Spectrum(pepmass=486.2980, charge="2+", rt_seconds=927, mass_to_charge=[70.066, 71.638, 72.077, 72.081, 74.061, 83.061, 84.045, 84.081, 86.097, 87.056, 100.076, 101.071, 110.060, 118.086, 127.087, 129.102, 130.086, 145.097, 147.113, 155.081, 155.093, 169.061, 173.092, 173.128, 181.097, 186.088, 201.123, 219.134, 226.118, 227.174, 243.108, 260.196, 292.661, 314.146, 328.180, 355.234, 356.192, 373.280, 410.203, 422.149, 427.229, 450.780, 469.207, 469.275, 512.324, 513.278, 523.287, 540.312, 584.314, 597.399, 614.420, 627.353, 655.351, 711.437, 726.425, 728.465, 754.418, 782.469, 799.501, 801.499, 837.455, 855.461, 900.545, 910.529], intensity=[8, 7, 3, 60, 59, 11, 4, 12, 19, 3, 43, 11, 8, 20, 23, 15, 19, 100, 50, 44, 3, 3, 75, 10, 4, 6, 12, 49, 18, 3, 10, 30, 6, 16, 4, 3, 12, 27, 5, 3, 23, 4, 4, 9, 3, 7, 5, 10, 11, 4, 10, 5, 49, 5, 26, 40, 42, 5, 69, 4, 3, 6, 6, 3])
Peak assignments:
- 147.113: y1
- 260.196: y2
- 373.280: y3
- 799.501: y7
- 900.545: y8
- 450.780: y8++
- 173.092: b2
- 129.102: y1-H2O
- 130.086: y1-NH3
- 782.469: y7-NH3
- 155.081: b2-H2O
- 145.097: a2
- 427.229: int PNSK
- 540.312: int PNSKI
- 70.066: imm(P)
- 74.061: imm(T)
- 84.081: imm(K-NH3)
- 86.097: imm(L/I)
- 87.056: imm(N)
Candidate: ATPNSKILK (highly likely, 95%)
Modifications: none
Precursor mass error: +0.3 ppm
Bonds covered: 5 of 8
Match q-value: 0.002
Precursor neutral mass: 970.581 Da

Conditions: Biological source: Homo sapiens. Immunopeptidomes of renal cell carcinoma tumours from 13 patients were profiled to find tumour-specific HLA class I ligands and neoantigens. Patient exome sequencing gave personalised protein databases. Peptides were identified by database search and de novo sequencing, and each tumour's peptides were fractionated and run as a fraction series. Experimental condition: material: kidney tumour tissue; clinical group: renal cell carcinoma; extract: HLA class I immunopeptides (W6/32 immunoprecipitation); fraction: 1. The workflow contained no protease digestion step. Tandem mass spectra were obtained on Q Exactive HF.